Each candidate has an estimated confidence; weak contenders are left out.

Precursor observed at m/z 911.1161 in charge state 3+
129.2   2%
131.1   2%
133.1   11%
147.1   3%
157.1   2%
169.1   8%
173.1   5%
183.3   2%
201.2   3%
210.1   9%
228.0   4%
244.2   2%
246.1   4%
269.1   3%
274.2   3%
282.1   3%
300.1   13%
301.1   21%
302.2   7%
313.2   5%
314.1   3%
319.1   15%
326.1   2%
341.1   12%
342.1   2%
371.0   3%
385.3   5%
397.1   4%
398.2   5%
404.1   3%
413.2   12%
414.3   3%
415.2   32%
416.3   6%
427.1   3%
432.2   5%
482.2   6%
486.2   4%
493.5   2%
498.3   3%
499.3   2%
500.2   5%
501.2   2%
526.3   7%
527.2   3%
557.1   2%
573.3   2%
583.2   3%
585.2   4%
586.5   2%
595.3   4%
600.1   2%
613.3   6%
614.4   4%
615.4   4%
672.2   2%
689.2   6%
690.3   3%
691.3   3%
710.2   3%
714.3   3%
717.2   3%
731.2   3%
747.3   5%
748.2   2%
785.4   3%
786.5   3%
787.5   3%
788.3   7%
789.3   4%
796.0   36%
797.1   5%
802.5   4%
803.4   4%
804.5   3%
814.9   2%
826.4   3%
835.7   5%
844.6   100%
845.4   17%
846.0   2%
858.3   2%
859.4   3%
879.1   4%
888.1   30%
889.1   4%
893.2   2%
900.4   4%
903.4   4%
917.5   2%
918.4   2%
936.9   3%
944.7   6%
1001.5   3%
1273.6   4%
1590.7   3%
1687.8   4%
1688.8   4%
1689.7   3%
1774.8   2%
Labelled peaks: 147.1 y1; 300.1 y3-H2O; 301.1 b3-H2O or y3-NH3; 319.1 b3; 398.2 y4-NH3; 415.2 y4; 416.3 y4 M+1; 432.2 b4; 731.2 b7; 788.3 y8; 789.3 y8 M+1; 796.0 y16^2; 826.4 b8-H2O; 844.6 y17^2; 888.1 y18^2; 903.4 y9; 1590.7 y16; 1687.8 y17; 1688.8 y17 M+1; 1774.8 y18
Peptide call: ASC[+57.0215]LPAMLLSPPPGSHVIDAC[+57.0215]AAPGNK
Probability: 99%
Mods: carbamidomethylation on C3 and carbamidomethylation on C21
Chemical formula: C117H191N33O36S3
Monoisotopic mass: 2730.3292 Da
Explained intensity: 48%
Order taken from the database: A1-C3, P5-M7, P12-I18, A20-A23, P24-N26

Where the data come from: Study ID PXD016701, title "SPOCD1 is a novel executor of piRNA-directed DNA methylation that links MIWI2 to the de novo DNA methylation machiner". Taxonomy: Mus musculus. The sample: material: foetal testis; time: embryonic day 16.5; genotype: Spocd1 HA-tagged (Spocd1HA/+); treatment: benzonase; extract: anti-HA immunoprecipitation. Proteolysis: trypsin. Measured on Orbitrap Fusion Lumos (HCD). Fragments were measured at unit resolution, so match them within 0.5 m/z.